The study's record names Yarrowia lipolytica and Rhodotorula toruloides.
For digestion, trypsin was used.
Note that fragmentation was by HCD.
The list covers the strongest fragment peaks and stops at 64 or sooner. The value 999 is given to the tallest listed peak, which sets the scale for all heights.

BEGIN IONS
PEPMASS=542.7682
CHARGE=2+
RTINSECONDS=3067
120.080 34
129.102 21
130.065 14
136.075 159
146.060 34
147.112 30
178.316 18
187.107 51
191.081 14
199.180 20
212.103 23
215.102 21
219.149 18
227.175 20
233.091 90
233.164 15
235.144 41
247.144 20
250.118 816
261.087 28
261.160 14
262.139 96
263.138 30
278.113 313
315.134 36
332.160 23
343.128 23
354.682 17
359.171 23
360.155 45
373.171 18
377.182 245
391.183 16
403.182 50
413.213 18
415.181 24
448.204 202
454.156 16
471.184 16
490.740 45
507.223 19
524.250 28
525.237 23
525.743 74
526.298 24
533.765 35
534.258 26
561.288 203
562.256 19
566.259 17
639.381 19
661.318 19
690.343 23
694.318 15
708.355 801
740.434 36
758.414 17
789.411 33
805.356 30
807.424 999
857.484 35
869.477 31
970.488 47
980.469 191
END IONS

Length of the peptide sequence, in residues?
It contains 9 residues.

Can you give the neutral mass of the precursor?
Result 1083.522 Da; calc: (m/z − 1.00728) × 2.

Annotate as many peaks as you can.
y1 = 147.112 | y2 = 262.139 | y3 = 391.183 | y4 = 448.204 | y5 = 561.288 | y6 = 708.355 | y6^2 = 354.682 | y7 = 807.424 | y8 = 970.488 | b2 = 278.113 | b3 = 377.182 | b4 = 524.250 | y1-H2O = 129.102 | y3-H2O = 373.171 | y6-H2O = 690.343 | y7-H2O = 789.411 | b2-NH3 = 261.087 | b3-H2O = 359.171 | b3-NH3 = 360.155 | b4-NH3 = 507.223 | a2 = 250.118 | precursor-H2O^2 = 533.765 | precursor-NH3^2 = 534.258 | int(VF-CO) = 219.149 | int(FL-CO) = 233.164 | int(YV-CO) = 235.144 | int(VF) = 247.144 | int(FL) = 261.160 | int(YV) = 263.138 | int(LGED) = 415.181 | F immonium = 120.080 | Y immonium = 136.075

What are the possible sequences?
NYVFLGEDK - almost certain

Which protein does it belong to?
RHTO0S04e07294g1_1 (RHTO0S_04e07294g, A0A061AR47, Rhodotorula toruloides), residues 122 to 130; the same sequence is also encoded elsewhere (other genes: 3).

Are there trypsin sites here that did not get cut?
None were missed.

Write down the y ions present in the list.
y1, y2, y3, y4, y5, y6, y7 and y8.